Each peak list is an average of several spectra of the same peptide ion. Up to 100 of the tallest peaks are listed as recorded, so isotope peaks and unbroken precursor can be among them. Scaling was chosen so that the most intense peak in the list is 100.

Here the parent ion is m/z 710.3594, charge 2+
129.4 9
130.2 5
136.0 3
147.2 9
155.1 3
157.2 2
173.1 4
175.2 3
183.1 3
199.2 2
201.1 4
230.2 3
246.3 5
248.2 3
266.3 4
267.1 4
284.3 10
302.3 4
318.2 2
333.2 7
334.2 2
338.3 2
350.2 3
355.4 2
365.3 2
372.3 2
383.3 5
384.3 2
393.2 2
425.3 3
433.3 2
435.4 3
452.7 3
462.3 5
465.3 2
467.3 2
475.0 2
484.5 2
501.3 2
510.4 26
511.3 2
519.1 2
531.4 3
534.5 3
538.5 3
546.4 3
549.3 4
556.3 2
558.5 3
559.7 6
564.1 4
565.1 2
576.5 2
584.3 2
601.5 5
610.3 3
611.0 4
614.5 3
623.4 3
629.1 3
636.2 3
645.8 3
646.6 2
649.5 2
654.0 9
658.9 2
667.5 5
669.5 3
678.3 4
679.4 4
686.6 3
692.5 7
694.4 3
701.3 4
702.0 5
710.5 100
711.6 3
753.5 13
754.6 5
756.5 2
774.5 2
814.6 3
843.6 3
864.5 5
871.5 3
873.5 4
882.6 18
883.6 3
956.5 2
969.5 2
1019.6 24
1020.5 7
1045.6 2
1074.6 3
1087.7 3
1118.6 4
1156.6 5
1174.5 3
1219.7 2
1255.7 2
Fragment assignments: 147.2 -> y1; 246.3 -> y2; 333.2 -> y3; 462.3 -> y4; 549.3 -> y5; 753.5 -> y7; 882.6 -> y8; 1019.6 -> y9; 1118.6 -> y10; 1219.7 -> y11; 654.0 -> y12²⁺; 201.1 -> b2; 302.3 -> b3; 538.5 -> b5; 667.5 -> b6; 871.5 -> b8; 1087.7 -> b10; 1174.5 -> b11; 531.4 -> y5-H2O; 864.5 -> y8-H2O; 284.3 -> b3-H2O; 383.3 -> b4-H2O; 1156.6 -> b11-H2O; 1255.7 -> b12-H2O; 173.1 -> a2; 510.4 -> a5 or y9²⁺; 754.6 -> y7 M+1; 883.6 -> y8 M+1; 1020.5 -> y9 M+1
Potential peptides: {"LSTVHEGFSESVK": "confident"}
Bonds covered: 11 of 12
Residues the ladder does not order: G7-F8

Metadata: This sample is of Zea mays origin. Which fragmentation method? HCD. Fragment tolerance: 0.5 m/z.